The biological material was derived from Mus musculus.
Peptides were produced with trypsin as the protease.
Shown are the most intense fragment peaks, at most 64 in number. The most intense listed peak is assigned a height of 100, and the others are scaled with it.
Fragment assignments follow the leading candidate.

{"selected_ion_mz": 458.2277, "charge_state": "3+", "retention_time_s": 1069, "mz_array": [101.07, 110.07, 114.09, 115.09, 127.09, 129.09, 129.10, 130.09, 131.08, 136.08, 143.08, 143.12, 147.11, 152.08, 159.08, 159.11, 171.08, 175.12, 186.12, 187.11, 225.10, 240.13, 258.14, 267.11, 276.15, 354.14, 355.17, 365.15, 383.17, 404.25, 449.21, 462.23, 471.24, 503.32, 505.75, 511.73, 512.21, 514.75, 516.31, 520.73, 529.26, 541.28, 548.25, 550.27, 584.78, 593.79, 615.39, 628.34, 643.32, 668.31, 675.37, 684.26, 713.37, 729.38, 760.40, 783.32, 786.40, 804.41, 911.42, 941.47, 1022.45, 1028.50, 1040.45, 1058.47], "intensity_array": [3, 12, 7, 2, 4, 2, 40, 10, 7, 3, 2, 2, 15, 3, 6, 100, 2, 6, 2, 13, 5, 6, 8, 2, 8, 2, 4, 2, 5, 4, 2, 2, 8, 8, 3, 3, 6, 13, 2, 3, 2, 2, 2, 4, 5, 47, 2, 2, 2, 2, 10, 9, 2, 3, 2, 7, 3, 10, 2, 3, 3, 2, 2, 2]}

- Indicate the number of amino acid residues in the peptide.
  Its length is 13 residues.

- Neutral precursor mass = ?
  M = (m/z − 1.00728) × 3 = 1371.661 Da.

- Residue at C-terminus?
  That is lysine (K).

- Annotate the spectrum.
  147.11 is y1 +K, 276.15 is y2 +E, 404.25 is y3 +K, 503.32 is y4 +V, 675.37 is y6 +GD, 804.41 is y7 +E, 941.47 is y8 +H, 471.24 is y8++, 1028.50 is y9 +S, 514.75 is y9++, 550.27 is y10++ +A, 593.79 is y11++ +S, 643.32 is y12++ +V, 187.11 is b2 +SV, 129.10 is y1-H2O, 130.09 is y1-NH3, 258.14 is y2-H2O, 786.40 is y7-H2O, 462.23 is y8-H2O++, 505.75 is y9-H2O++, 584.78 is y11-H2O++, 159.11 is a2, 131.08 is int. SA-CO, 159.08 is int. SA, 225.10 is int. SH, 267.11 is int. HE, 354.14 is int. SHE, 383.17 is int. SASH, 110.07 is imm(H)

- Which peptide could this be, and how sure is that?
    SVSASHEGDVKEK - very high

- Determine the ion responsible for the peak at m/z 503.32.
  The annotation at m/z 503.32 is y4, which stands for the last 4 residues (VKEK), charge 1+.